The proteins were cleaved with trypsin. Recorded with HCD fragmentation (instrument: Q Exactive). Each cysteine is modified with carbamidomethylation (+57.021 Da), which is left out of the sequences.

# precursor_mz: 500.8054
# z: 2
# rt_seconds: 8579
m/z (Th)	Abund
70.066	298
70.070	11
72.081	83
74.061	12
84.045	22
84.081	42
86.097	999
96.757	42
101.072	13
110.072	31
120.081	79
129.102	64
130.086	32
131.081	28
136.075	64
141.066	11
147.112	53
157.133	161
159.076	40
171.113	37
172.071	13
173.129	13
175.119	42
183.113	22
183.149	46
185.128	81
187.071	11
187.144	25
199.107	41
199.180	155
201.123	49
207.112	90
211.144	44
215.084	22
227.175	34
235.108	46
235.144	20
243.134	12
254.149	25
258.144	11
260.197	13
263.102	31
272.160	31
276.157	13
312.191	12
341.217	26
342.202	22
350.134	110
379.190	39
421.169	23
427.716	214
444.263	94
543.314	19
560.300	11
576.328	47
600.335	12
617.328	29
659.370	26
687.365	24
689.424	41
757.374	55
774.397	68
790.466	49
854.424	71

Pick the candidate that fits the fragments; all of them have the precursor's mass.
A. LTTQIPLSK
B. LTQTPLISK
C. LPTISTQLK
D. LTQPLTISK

Final answer: C, LPTISTQLK.

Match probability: 99%
Labelled peaks: {"imm(P)": 70.066, "imm(T)": 74.061, "imm(Q-17)": 84.045, "imm(K-17)": 84.081, "imm(L/I)": 86.097, "imm(Q)": 101.072, "y1-18": 129.102, "y1-17": 130.086, "y1": 147.112, "int PT-28": 171.113, "int IS-28": 173.129, "int IS-18": 183.113, "a2": 183.149, "int PT": 199.107, "int IS": 201.123, "b2": 211.144, "y2": 260.197, "b3": 312.191, "y8(2+)": 444.263, "y5": 576.328, "y6": 689.424, "y7": 790.466}